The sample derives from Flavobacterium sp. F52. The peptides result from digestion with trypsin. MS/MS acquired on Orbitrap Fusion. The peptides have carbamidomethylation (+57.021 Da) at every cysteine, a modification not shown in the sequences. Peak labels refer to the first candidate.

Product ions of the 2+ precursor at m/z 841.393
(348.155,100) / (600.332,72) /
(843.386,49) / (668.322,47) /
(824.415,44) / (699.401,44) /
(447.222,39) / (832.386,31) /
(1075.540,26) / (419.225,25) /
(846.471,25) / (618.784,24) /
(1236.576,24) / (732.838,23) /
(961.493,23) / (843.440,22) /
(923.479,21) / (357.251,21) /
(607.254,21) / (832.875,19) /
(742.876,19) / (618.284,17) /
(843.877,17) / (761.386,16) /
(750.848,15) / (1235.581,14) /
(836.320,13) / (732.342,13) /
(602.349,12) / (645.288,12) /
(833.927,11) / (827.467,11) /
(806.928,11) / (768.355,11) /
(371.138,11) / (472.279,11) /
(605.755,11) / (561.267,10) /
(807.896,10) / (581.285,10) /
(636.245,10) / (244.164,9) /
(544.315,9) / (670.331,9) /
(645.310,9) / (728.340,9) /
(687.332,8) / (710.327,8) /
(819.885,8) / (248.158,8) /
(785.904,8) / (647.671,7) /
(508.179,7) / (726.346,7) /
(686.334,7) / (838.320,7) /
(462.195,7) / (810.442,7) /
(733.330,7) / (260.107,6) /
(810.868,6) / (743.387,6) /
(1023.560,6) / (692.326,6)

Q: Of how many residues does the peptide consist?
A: Peptide length = 15 residues.

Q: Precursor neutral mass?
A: M = (m/z − 1.00728) × 2 = 1680.771 Da.

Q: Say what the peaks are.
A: y2 (244.16), y3 (357.25), y4 (472.28), y6 (600.33), y7 (699.40), y8 (846.47), y9 (961.49), y10 (1075.54), y11 (1235.58), y11++ (618.28), y13++ (732.34), b3 (348.16), b4 (447.22), b5 (607.25), b7 (836.32), a4 (419.23), parent-H2O++ (832.39), parent-NH3++ (832.88), internal VC (260.11), y11++ 13C (618.78)

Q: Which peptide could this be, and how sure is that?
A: FAEVCNDFVGADLPK
Est. probability: 99%

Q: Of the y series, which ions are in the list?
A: y2, y3, y4, y6, y7, y8, y9, y10, y11 and y13.